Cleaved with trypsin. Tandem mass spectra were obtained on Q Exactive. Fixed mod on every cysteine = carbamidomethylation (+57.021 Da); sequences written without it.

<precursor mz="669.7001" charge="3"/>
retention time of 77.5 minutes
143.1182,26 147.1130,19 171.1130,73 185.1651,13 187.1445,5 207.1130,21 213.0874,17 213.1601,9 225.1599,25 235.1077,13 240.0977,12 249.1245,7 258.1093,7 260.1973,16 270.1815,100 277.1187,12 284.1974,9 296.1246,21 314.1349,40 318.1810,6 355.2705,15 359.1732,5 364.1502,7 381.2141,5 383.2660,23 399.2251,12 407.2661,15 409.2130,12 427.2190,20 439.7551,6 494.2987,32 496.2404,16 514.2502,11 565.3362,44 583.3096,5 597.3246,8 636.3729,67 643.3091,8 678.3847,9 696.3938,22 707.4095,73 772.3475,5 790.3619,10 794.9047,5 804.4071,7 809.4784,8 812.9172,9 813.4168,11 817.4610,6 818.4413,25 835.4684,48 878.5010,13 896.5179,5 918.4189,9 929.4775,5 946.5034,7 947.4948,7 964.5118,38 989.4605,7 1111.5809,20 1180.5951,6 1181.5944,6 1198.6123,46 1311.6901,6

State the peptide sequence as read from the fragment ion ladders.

Charge 3+ and m/z 669.7001 put the neutral mass of the precursor at 2006.078 Da.

Starting from water plus a proton (19.018), the y series reads from the C-terminus:
y1 147.1130: +128.0952 = K
y2 260.1973: +113.0843 = L/I
y3 407.2661: +147.0688 = F
y4 494.2987: +87.0326 = S
y5 565.3362: +71.0375 = A
y6 636.3729: +71.0367 = A
y7 707.4095: +71.0366 = A
y8 835.4684: +128.0589 = Q
y9 964.5118: +129.0434 = E
y10 1111.5809: +147.0691 = F
y11 1198.6123: +87.0314 = S
y12 1311.6901: +113.0778 = L/I
Subtracting the last y ion from MH+: 695.40 = a gap (residues unknown)

Series: b; read from: N-terminus; start: a proton (1.007):
b2 171.1130: +170.1057 = tentatively A + V, or G + L/I, order unknown
b3 270.1815: +99.0685 = V
b4 383.2660: +113.0845 = L/I
b ion 696.3938: +313.1278 = a gap (residues unknown)
b ion 809.4784: +113.0846 = L/I
b ion 896.5179: +87.0395 = S

The steps fix [170.1057]VL[313.1278]LSFEQAAASFLK, where a mass stands for residues that they leave open. I and L are not distinguished.

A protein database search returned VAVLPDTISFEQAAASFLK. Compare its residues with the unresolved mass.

170.1057 Da is VA, whose residues add up to 170.106.
313.1278 Da is PDT, whose residues add up to 313.127.
The whole peptide comes to 2006.072 Da, against 2006.078 measured.

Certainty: confident
Interpreted peaks: y1 = 147.1130, y2 = 260.1973, y3 = 407.2661, y4 = 494.2987, y5 = 565.3362, y6 = 636.3729, y7 = 707.4095, y8 = 835.4684, y9 = 964.5118, y10 = 1111.5809, y11 = 1198.6123, y12 = 1311.6901, y15²⁺ = 812.9172, b2 = 171.1130, b3 = 270.1815, b4 = 383.2660, b7 = 696.3938, b8 = 809.4784, b9 = 896.5179, y8-H2O = 817.4610, y8-NH3 = 818.4413, y9-H2O = 946.5034, y11-H2O = 1180.5951, y11-NH3 = 1181.5944, y15-NH3²⁺ = 804.4071, b7-H2O = 678.3847, b9-H2O = 878.5010, a2 = 143.1182, a4 = 355.2705, internal VL-CO = 185.1651, internal SF-CO = 207.1130, internal PD = 213.0874, internal VL = 213.1601, internal SF = 235.1077, internal EQ-H2O = 240.0977, internal FE-CO = 249.1245, internal EQ = 258.1093, internal FE = 277.1187, internal AVL = 284.1974, internal PDT-H2O = 296.1246, internal PDT = 314.1349, internal SFE = 364.1502, internal LPDT = 427.2190, internal PDTIS = 514.2502, y15²⁺ isotope = 813.4168, y9-H2O isotope = 947.4948